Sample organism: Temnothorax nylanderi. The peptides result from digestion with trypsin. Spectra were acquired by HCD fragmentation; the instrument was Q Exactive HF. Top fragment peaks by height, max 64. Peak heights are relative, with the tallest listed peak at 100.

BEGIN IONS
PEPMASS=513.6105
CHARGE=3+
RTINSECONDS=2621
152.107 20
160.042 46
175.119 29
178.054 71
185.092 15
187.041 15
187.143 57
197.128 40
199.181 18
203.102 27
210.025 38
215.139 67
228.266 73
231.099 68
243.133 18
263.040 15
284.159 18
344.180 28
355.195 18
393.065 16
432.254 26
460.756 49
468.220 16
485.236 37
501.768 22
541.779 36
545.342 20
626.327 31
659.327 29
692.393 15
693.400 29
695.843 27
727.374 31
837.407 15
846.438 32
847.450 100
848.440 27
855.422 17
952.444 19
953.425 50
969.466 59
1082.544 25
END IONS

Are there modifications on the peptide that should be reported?
Negative.

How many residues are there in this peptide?
13 residues long.

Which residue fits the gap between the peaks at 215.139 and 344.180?
The residue matching the gap of 129.041 is glutamate (E), residue mass 129.043.

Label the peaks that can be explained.
- b2, 215.139
- y8, 969.466
- a2, 187.143
- b2-H2O, 197.128
- y8^2, 485.236
- y9^2, 541.779
- y5, 626.327
- y6, 727.374
- b3, 344.180
- y9, 1082.544
- y8-NH3, 952.444
- y7, 855.422
- y7-H2O, 837.407

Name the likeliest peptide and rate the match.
{"LTEIINQTHENVK": "99%"}

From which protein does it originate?
Glycerol-3-phosphate dehydrogenase [NAD(+)] (LOC112467684, A0A6J1RAX0, Temnothorax curvispinosus), residues 48 to 60.

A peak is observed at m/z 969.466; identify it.
The annotation at m/z 969.466 is y8, which stands for the last 8 residues (NQTHENVK), charge 1+.

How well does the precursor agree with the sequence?
m/z calculated: 513.6106. Resulting error: -0.2 ppm.

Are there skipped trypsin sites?
No missed cleavages.